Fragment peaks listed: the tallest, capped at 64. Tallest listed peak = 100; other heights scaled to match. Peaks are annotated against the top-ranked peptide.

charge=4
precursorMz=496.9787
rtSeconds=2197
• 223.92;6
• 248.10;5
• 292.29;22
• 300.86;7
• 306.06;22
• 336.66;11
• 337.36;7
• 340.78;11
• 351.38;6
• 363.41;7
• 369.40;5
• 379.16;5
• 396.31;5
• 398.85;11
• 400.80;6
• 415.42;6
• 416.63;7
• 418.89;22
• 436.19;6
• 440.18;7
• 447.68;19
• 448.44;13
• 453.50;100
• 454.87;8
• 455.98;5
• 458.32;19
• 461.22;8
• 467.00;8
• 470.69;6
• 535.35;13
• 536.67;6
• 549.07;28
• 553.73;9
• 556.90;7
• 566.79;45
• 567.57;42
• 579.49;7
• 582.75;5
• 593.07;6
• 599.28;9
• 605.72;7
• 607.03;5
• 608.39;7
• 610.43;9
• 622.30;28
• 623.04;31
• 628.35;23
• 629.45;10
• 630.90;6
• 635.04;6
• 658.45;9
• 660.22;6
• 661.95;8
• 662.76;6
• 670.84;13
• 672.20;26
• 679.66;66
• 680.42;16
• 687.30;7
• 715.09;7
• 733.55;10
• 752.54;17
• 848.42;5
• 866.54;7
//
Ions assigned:
m/z 336.66: y5^2
m/z 453.50: y12^3
m/z 458.32: y8^2
m/z 535.35: y4
m/z 566.79: y10^2
m/z 579.49: b10^2
m/z 610.43: b5-18
m/z 628.35: b5
m/z 629.45: b5 M+1
m/z 630.90: y11^2
m/z 672.20: y5
m/z 679.66: y12^2
Proposed peptide: HKYQAPQGC[Carbamidomethyl]SGVHEC[Carbamidomethyl]AR
Estimated confidence: secure, 99%
Formula: C81H125N29O26S2
Mass error: +3.3 ppm
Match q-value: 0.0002
Protein match: Pre-B-cell leukemia transcription factor-interacting protein 1 (PBXIP1, A6QLY7)
Residues: 581-597
Precursor neutral mass: 1983.886 Da

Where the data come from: The sample originates from Bos taurus. The sample: material: brain cortex; health: healthy; treatment: adult (7-12 years). The proteins were cleaved with trypsin. The measurements used LTQ Orbitrap as the mass spectrometer and CID for fragmentation. Fragment m/z values are accurate only to about 0.5.